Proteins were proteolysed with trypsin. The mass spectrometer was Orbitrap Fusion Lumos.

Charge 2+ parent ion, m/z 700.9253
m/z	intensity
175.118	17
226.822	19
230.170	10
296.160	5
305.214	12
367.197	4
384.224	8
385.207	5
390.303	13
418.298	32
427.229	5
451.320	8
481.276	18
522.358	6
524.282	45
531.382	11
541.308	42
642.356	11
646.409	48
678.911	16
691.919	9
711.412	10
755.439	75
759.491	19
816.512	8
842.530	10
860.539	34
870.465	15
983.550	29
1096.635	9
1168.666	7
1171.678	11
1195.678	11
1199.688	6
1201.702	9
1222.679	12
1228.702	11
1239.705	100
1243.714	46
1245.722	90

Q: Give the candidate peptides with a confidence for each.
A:
1. [+304.2071]-LLDLTPPTAR (0.99)

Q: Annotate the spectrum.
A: y1 (175.118), int TPP (296.160), intact tag (305.214), int PPTA (367.197), a1 (390.303), b1 (418.298), y4-NH3 (427.229), y5-NH3 (524.282), b2 (531.382), y5 (541.308), y6 (642.356), b3 (646.409), parent-H2O++ (691.919), y7 (755.439), b4 (759.491), b5-H2O (842.530), b5 (860.539), y8 (870.465), y9 (983.550)

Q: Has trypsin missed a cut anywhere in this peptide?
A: No, none.

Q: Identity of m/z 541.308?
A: The peak at m/z 541.308 comes from y5, that is, the last 5 residues (PPTAR), charge 1+.

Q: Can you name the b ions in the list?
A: b1, b2, b3, b4 and b5.

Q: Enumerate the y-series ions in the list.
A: y1, y5, y6, y7, y8 and y9.